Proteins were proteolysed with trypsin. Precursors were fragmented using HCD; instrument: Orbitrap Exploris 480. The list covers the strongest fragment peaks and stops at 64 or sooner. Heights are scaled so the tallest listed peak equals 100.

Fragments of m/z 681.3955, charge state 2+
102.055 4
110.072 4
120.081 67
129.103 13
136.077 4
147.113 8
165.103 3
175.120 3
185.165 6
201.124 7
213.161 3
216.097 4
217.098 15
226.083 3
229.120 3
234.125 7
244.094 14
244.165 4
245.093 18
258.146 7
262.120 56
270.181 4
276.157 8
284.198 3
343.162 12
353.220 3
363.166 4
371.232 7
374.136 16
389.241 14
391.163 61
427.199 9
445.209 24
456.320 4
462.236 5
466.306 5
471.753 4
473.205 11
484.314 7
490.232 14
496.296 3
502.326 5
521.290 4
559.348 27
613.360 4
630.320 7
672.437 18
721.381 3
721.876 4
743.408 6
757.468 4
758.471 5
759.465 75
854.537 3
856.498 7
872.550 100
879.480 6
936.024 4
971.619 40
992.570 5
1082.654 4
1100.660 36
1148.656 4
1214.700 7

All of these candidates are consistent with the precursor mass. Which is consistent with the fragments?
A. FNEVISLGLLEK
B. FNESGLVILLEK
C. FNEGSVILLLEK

Select A (FNEVISLGLLEK). b and y ions matched in the spectrum: 14 for A, 9 for B and 9 for C.

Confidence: 99%
Peak labels: 102.055 [imm. E] | 120.081 [imm. F] | 129.103 [y1-H2O] | 147.113 [y1] | 185.165 [int(VI-CO)] | 201.124 [int(IS)] | 213.161 [int(VI)] | 216.097 [int(NE-CO)] | 226.083 [int(NE-H2O)] | 229.120 [int(EV)] | 234.125 [a2] | 244.094 [int(NE)] | 245.093 [b2-NH3] | 258.146 [y2-H2O] | 262.120 [b2] | 276.157 [y2] | 284.198 [int(LGL)] | 343.162 [int(NEV)] | 363.166 [a3] | 371.232 [y3-H2O] | 374.136 [b3-NH3] | 389.241 [y3] | 391.163 [b3] | 462.236 [a4] | 473.205 [b4-NH3] | 484.314 [y4-H2O] | 490.232 [b4] | 502.326 [y4] | 559.348 [y5] | 672.437 [y6] | 759.465 [y7] | 854.537 [y8-H2O] | 872.550 [y8] | 971.619 [y9] | 1082.654 [y10-H2O] | 1100.660 [y10] | 1214.700 [y11]